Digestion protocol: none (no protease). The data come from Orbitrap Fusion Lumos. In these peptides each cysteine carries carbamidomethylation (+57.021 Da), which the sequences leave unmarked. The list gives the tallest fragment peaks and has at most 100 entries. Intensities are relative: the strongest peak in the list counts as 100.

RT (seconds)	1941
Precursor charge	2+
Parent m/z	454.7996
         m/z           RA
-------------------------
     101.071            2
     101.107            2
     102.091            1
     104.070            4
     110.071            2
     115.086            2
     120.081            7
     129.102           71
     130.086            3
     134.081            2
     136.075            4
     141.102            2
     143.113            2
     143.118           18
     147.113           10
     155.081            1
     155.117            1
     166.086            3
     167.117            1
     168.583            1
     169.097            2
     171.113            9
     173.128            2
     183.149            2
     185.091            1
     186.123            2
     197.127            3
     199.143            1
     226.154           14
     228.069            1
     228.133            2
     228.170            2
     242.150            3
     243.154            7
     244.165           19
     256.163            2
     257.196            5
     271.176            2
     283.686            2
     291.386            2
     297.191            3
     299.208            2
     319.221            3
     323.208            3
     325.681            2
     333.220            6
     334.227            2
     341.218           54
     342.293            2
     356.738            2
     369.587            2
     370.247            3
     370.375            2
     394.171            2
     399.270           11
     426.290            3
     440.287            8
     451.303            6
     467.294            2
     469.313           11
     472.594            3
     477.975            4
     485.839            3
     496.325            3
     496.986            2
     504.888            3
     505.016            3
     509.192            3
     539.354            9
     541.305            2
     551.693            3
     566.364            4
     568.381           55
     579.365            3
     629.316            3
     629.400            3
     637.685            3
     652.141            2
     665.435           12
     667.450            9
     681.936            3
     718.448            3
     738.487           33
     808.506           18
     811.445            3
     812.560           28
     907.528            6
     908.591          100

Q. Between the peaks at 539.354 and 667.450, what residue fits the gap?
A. Delta = 128.096; match: lysine (K) (residue mass 128.095).

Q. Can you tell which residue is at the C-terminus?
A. Lysine, i.e. K.

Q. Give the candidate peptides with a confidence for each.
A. GLAKVVPPK [99%]

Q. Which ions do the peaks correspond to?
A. 147.11 [y1 +K] | 244.17 [y2 +P] | 341.22 [y3 +P] | 440.29 [y4 +V] | 539.35 [y5 +V] | 667.45 [y6 +K] | 334.23 [y6^2+] | 738.49 [y7 +A] | 426.29 [y8^2+ +L] | 171.11 [b2 +GL] | 242.15 [b3 +A] | 370.25 [b4 +K] | 469.31 [b5 +V] | 568.38 [b6 +V] | 665.44 [b7 +P] | 333.22 [b7^2+] | 129.10 [y1-H2O] | 130.09 [y1-NH3] | 323.21 [y3-H2O] | 451.30 [b5-H2O] | 226.15 [b5-H2O^2+] | 143.12 [a2] | 908.59 [precursor] | 197.13 [internal-VP] | 199.14 [internal-VV] | 228.17 [internal-KV] | 299.21 [internal-AKV] | 101.11 [K immonium]

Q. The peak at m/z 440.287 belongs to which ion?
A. m/z: 440.287 | Ion: y4 | Description: the last 4 residues (VPPK), charge 1+

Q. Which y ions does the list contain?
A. y1, y2, y3, y4, y5, y6, y7 and y8.